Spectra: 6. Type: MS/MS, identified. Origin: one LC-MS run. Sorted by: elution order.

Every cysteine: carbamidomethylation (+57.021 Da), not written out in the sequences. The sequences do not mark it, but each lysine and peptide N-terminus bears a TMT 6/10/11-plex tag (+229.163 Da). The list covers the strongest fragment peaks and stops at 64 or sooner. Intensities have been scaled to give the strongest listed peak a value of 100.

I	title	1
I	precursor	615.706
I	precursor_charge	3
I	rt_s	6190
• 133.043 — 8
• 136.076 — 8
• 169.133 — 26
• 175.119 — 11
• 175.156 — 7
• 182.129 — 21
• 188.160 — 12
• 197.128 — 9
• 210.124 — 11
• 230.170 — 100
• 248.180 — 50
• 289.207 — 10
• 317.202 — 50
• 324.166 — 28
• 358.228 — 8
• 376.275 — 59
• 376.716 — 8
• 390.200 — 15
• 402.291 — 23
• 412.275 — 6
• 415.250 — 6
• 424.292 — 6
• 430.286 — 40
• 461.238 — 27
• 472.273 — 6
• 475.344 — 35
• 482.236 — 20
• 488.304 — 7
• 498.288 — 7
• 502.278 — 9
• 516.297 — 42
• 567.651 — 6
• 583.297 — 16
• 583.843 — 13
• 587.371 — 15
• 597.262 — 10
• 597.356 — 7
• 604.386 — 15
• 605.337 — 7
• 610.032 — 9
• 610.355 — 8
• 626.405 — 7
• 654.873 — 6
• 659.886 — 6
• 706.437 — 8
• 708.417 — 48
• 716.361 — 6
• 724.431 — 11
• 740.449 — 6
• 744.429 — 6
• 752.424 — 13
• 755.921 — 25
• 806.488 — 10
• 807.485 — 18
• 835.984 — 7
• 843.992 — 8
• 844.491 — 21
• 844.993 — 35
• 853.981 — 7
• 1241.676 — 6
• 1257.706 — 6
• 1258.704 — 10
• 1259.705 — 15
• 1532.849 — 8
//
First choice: SIPVNEENKK
Confidence: firm
Fragment ions:
intact tag 230.170
y1 376.275
b1 317.202
y8++ 708.417
b2 430.286
a2 402.291
a1 289.207
parent-NH3+++ 610.032
y6++ 610.355
b4 626.405
b5 740.449
b2-H2O 412.275
y3++ 424.292
y7++ 659.886

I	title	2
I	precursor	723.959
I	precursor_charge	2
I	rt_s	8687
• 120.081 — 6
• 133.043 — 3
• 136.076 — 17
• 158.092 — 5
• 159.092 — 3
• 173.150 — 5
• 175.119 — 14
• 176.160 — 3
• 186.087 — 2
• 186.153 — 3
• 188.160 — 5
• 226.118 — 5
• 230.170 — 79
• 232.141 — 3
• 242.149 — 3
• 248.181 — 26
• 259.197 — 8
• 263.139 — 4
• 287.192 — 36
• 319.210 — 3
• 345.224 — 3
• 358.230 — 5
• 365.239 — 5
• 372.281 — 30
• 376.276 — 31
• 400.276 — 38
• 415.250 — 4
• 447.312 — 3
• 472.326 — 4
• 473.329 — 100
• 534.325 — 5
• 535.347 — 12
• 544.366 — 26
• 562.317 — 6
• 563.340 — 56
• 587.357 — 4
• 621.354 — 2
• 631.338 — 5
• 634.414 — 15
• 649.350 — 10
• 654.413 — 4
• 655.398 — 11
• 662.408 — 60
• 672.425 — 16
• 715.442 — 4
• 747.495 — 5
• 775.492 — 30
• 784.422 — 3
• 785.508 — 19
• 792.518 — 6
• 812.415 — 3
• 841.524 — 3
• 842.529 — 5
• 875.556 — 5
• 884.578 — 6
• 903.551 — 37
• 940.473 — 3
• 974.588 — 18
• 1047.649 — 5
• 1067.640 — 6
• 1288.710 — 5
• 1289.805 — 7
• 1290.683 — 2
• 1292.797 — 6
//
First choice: GIYVIQAPK
Confidence: firm
Fragment ions:
y2 473.329
intact tag 230.170
b4 662.408
b3 563.340
b2 400.276
b6 903.551
b1 287.192
y1 376.276
a2 372.281
b5 775.492
y3 544.366
y5 785.508
b7 974.588
imm Y 136.076
y4 672.425
a4 634.414
a3 535.347
y4-NH3 655.398
a1 259.197
y6 884.578
y7 1047.649
a5 747.495
a6 875.556
parent-NH3++ 715.442
int. YV 263.139
y4-H2O 654.413
int. IQ 242.149
Likely also present: QGFSYQCPQGQVIVAVR, charge 3, m/z 722.71; its peaks: y1 175.119, y3 345.224, b2 415.250, b3 562.317, b4 649.350, b5 812.415, y8 841.524, b6 940.473

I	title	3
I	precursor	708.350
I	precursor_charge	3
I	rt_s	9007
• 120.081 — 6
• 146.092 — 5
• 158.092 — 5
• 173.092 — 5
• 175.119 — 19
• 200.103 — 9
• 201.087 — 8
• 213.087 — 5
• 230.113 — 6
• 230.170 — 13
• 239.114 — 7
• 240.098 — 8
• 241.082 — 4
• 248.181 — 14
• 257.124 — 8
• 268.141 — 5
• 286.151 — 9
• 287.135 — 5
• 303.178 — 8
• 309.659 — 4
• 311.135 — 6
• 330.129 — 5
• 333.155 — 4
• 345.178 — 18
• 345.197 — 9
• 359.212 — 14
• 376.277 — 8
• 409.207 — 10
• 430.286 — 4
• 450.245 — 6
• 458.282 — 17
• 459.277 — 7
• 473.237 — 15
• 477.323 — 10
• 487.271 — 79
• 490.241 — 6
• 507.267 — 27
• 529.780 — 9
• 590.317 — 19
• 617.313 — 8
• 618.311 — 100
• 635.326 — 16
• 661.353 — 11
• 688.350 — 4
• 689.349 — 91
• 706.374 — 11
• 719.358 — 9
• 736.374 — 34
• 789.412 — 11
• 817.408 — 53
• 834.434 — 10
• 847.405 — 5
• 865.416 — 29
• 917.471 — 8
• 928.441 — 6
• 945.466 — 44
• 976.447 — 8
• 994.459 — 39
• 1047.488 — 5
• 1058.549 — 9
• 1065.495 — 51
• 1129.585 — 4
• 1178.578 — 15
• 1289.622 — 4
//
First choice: EQMAQQLAEETQGFQR
Confidence: firm
Fragment ions:
b3 618.311
b4 689.349
b2 487.271
b5 817.408
y9 1065.495
b6 945.466
y8 994.459
y6 736.374
y7 865.416
y4 507.267
a3 590.317
y1 175.119
y5 635.326
y10 1178.578
b1 359.212
intact tag 230.170
a5 789.412
a4 661.353
int. AQ 200.103
b7 1058.549
y2-NH3 286.151
a6 917.471
int. QQ 257.124
int. AE 201.087
y8-H2O 976.447
y2 303.178
a2 459.277
int. TQ 230.113
b6-NH3 928.441
imm F 120.081
y3 450.245
y4-NH3 490.241
y7-H2O 847.405
int. AE-CO 173.092
y9-H2O 1047.488
y1-NH3 158.092
int. TQG 287.135
int. AEE 330.129
int. QGF 333.155
b8 1129.585
y11-NH3 1289.622

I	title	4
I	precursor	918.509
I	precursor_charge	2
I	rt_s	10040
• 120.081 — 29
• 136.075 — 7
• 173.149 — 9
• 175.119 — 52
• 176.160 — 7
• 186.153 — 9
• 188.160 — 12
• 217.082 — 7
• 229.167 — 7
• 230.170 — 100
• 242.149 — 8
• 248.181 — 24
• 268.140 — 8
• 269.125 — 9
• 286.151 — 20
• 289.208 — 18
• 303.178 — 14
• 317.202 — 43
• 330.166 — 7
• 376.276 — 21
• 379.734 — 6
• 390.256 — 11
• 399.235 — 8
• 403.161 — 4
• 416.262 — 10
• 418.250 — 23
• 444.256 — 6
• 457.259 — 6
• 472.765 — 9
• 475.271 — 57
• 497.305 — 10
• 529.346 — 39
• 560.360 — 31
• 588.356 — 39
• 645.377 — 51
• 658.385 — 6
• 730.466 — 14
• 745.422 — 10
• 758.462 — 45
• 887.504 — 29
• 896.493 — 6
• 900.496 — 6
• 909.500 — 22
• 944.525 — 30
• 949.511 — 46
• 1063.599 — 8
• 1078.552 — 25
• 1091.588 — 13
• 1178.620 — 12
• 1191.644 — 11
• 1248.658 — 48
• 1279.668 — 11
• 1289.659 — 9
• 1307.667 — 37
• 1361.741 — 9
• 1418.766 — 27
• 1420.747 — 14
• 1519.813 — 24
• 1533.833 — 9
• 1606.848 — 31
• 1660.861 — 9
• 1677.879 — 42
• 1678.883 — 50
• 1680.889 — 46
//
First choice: STGIGIEGFSELIQR
Confidence: firm
Fragment ions:
intact tag 230.170
b3 475.271
y1 175.119
b5 645.377
y11 1248.658
y8 949.511
b6 758.462
b1 317.202
y4 529.346
b4 588.356
b11 1307.667
a4 560.360
b8 944.525
imm F 120.081
b7 887.504
y13 1418.766
y9 1078.552
y14 1519.813
b2 418.250
parent-H2O++ 909.500
y2-NH3 286.151
a1 289.208
b12 1420.747
y2 303.178
a6 730.466
b9 1091.588
b10 1178.620
y10 1191.644
a11 1279.668
a2 390.256
y6 745.422
y3 416.262
y12 1361.741
b11-H2O 1289.659
b13 1533.833
a9 1063.599
int. IQ 242.149
y3-NH3 399.235
int. SEL 330.166
int. SE 217.082
b3-H2O 457.259
y5 658.385

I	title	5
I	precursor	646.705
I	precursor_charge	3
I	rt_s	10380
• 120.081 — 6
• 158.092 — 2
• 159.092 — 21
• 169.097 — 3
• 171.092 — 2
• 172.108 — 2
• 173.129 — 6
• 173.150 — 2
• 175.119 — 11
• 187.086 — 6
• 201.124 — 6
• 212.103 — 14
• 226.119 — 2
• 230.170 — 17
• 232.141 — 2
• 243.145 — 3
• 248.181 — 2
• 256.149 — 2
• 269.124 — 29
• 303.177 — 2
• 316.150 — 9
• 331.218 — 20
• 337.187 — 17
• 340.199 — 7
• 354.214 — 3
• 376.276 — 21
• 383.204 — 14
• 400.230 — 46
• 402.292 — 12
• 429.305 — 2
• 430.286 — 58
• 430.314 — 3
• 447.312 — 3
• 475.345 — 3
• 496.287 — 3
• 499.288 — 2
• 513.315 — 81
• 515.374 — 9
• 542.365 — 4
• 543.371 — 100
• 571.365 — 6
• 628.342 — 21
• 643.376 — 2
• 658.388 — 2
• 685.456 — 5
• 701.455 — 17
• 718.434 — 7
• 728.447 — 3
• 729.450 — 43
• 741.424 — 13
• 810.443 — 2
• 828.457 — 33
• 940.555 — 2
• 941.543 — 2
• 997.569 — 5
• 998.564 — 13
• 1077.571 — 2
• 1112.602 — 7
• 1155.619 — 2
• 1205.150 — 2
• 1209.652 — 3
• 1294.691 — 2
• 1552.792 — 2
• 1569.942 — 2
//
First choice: TVLWPNGLSLDIPAGR
Confidence: firm
Fragment ions:
b3 543.371
y5 513.315
b2 430.286
y4 400.230
b4 729.450
y8 828.457
int. PNG 269.124
imm W 159.092
y6 628.342
b1 331.218
intact tag 230.170
a4 701.455
y4-NH3 383.204
int. PN 212.103
y10 998.564
y7 741.424
a2 402.292
y1 175.119
a3 515.374
int. SLD 316.150
y11 1112.602
int. LS 201.124
int. LS-CO 173.129
b7 997.569
int. PA 169.097
y12 1209.652
y5-NH3 496.287
y8-H2O 810.443
y9 941.543
y2 232.141
y1-NH3 158.092
y3 303.177
int. PAG 226.119

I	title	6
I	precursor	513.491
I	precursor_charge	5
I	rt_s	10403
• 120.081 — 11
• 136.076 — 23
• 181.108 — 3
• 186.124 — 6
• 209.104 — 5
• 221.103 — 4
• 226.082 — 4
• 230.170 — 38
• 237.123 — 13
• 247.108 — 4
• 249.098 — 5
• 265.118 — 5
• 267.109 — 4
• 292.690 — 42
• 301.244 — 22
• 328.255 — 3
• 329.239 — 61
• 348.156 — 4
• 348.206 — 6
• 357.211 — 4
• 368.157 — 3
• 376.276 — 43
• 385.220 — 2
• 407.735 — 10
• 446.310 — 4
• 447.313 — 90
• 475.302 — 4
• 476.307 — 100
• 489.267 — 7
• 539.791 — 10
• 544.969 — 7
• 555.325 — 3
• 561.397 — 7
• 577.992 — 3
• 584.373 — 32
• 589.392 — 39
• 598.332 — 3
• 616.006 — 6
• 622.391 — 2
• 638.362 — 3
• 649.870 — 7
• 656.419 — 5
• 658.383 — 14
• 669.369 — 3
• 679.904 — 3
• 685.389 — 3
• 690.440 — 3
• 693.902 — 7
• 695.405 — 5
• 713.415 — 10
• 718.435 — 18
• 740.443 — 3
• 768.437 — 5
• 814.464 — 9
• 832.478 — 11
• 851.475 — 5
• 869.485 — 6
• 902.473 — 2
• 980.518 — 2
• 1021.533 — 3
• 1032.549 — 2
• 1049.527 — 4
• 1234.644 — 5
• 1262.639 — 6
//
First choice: VFLENVIRDAVTYTEHAK
Confidence: firm
Fragment ions:
b2 476.307
y2 447.313
b1 329.239
y1 376.276
y3++ 292.690
b3 589.392
intact tag 230.170
y3 584.373
imm Y 136.076
a1 301.244
b4 718.435
b9++ 658.383
int. TY-CO 237.123
b5 832.478
imm F 120.081
y4 713.415
y5++ 407.735
y7++ 539.791
y5 814.464
a3 561.397
b10++ 693.902
y6++ 489.267
y12+++ 544.969
b9-NH3++ 649.870
y4-H2O++ 348.206
y14+++ 616.006
int. HA 209.104
int. TY 265.118
int. EH-H2O 249.098
y4-H2O 695.405
int. EH 267.109
y4++ 357.211
int. TY-H2O 247.108
b10-NH3++ 685.389
int. TEH 368.157
y13+++ 577.992
int. HA-CO 181.108
a4 690.440
int. IRD 385.220

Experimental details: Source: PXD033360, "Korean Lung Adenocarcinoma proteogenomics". Material from Homo sapiens was analysed. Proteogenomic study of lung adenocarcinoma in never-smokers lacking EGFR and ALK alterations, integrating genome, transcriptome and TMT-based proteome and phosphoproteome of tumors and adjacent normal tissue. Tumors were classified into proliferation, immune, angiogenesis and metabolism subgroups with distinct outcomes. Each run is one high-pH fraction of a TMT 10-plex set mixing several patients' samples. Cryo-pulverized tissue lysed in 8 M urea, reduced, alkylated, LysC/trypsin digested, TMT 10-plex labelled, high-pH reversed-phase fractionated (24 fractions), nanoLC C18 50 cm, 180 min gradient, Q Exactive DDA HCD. Sample details: material: lung tissue; clinical group: never-smoker lung adenocarcinoma without EGFR or ALK alteration; extract: tryptic peptides, high-pH reversed-phase fraction, global proteome; fraction: 22. Proteins were cut into peptides with trypsin. How were the spectra acquired? On Q Exactive, using HCD.